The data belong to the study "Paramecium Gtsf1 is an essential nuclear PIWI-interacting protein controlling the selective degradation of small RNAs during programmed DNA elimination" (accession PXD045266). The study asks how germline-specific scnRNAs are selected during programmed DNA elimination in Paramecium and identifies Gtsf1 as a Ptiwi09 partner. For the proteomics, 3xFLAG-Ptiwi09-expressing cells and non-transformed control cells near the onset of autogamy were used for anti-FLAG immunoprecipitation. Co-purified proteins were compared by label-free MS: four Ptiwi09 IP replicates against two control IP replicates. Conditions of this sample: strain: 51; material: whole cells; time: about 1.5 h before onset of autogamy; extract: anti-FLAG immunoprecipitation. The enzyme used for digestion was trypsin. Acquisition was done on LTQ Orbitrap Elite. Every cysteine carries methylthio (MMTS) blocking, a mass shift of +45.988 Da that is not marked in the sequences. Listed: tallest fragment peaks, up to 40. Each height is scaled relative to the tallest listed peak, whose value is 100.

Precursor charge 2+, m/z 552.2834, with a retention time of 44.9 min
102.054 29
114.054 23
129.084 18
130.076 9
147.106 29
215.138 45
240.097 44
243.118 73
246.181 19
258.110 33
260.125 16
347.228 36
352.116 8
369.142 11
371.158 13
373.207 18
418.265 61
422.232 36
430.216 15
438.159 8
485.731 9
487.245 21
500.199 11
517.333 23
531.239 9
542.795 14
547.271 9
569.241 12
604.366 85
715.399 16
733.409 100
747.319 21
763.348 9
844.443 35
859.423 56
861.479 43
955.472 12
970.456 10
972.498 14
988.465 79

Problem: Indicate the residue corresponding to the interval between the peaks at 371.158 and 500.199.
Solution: For a gap of 129.041, the match is glutamate (E), with residue mass 129.043.

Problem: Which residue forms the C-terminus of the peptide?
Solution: Residue: lysine (K).

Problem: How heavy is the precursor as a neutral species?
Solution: Neutral mass: 1102.552 Da; formula: (m/z − 1.00728) × 2.

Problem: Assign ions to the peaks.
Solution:
246.181	y2
347.228	y3
418.265	y4
517.333	y5
604.366	y6
733.409	y7
114.054	b1
371.158	b3
500.199	b4
715.399	y7-H2O
844.443	y8-NH3
422.232	y8-H2O 2+
972.498	y9-H2O
487.245	y9-NH3 2+
240.097	internal EQ-H2O
258.110	internal EQ
102.054	Imm-E

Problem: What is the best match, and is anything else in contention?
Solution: [+42.0106]-AEQESVATVK
Est. probability: 99%

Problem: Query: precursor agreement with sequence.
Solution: Against the calculated m/z of 552.2826, the error is +1.5 ppm.

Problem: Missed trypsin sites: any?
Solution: No missed cleavages.

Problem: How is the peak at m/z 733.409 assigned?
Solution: The peak at m/z 733.409 comes from y7, that is, the last 7 residues (ESVATVK), charge 1+.

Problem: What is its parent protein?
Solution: Small ribosomal subunit protein uS7 domain-containing protein (POCTA_138.1.T0570083, A0A8S1V2R8, Paramecium octaurelia), residues 2 to 11 (shared; other genes: 1).